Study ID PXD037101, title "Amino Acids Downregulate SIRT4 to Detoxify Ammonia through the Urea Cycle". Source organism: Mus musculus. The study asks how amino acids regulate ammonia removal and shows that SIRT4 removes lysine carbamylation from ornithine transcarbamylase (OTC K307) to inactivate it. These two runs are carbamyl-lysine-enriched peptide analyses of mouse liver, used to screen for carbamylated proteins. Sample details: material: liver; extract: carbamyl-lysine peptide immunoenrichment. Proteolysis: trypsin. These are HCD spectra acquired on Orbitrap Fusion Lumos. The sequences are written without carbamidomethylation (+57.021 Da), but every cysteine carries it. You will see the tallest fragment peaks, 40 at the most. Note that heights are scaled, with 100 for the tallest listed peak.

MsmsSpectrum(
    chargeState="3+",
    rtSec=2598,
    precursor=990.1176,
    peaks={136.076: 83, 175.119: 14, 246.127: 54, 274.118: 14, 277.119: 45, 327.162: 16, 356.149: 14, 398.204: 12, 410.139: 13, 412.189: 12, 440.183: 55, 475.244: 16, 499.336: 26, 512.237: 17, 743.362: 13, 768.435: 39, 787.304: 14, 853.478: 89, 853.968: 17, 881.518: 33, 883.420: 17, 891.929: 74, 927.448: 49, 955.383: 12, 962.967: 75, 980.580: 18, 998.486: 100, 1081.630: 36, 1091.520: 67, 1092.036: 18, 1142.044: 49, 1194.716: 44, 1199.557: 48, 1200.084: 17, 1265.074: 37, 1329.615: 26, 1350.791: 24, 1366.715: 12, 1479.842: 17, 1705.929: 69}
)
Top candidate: [+42.0106]-AYYMDTWAAAPAERPANNSLEEHYR, probability 0.99
Formula: C131H186N36O42S
Explained intensity: 57%
Backbone bonds with an ion: 13 of 24
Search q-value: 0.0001
Protein match: Isoform 2 of Protein mono-ADP-ribosyltransferase PARP9 (Parp9, Q8CAS9-2)
Order not shown by the fragments: A1-Y2, P11-E13, P15-E22, H23-Y24
Ions assigned: 998.486 is y18^2, 136.076 is imm Y, 962.967 is y17^2, 891.929 is y15^2, 1091.520 is y19^2, 440.183 is b3, 927.448 is y16^2, 1142.044 is y20^2, 1199.557 is y21^2, 277.119 is b2, 1265.074 is y22^2, 1329.615 is y11, 883.420 is y15-NH3^2, 475.244 is y3, 175.119 is y1, 787.304 is b6, 743.362 is y12^2, 410.139 is int YMD, 412.189 is a3